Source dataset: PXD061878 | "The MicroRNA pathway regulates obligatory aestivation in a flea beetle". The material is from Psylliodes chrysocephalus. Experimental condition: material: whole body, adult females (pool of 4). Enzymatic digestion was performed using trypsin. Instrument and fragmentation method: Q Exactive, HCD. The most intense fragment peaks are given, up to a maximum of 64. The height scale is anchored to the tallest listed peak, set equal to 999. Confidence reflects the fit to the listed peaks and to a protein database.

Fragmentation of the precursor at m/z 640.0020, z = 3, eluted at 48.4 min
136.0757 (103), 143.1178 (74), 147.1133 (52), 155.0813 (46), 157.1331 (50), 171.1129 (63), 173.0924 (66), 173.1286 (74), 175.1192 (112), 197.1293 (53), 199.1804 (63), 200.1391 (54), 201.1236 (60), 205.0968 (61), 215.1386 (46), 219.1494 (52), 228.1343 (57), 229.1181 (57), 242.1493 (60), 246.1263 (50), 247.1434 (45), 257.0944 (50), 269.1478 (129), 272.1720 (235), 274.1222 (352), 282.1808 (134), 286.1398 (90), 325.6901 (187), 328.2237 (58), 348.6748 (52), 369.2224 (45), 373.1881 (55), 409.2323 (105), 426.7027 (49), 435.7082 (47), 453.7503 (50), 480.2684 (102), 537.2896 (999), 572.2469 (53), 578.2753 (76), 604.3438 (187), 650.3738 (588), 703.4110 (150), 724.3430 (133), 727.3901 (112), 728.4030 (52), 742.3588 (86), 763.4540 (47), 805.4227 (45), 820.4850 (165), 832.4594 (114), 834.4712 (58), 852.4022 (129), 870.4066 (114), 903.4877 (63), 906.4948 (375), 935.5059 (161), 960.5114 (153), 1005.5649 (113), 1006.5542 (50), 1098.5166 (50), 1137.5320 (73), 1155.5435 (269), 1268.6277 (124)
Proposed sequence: EASFHGIQLDGLLGAHPR (very high, 99%)
Calculated mass: 1916.9857 Da; Precursor mass error: -0.8 ppm; Bonds covered: 12 of 17; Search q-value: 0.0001; Protein's organism: Psylliodes chrysocephalus; Neutral mass: 1916.984 Da; Order not fixed by the main ion series: E1-H5, G6-I7
Interpreted peaks:
| m/z | ion |
|---|---|
| 537.2896 | y5+ |
| 650.3738 | y6+ |
| 1155.5435 | b11+ |
| 272.1720 | y2+ |
| 325.6901 | y6++ |
| 820.4850 | y8+ |
| 935.5059 | y9+ |
| 724.3430 | b7-H2O+ |
| 269.1478 | y5++ |
| 852.4022 | b8-H2O+ |
| 1268.6277 | b12+ |
| 870.4066 | b8+ |
| 175.1192 | y1+ |
| 409.2323 | y3+ |
| 480.2684 | y4+ |
| 286.1398 | int. LDG |
| 742.3588 | b7+ |
| 578.2753 | b11++ |
| 143.1178 | int. GI-CO |
| 1137.5320 | b11-H2O+ |
| 173.0924 | a2+ |
| 171.1129 | int. GI |
| 242.1493 | int. IQ |
| 201.1236 | int. LD-CO |
| 229.1181 | int. LD |
| 572.2469 | b5+ |
| 1098.5166 | b10+ |
| 426.7027 | b8-H2O++ |
| 435.7082 | b8++ |
| 763.4540 | y7+ |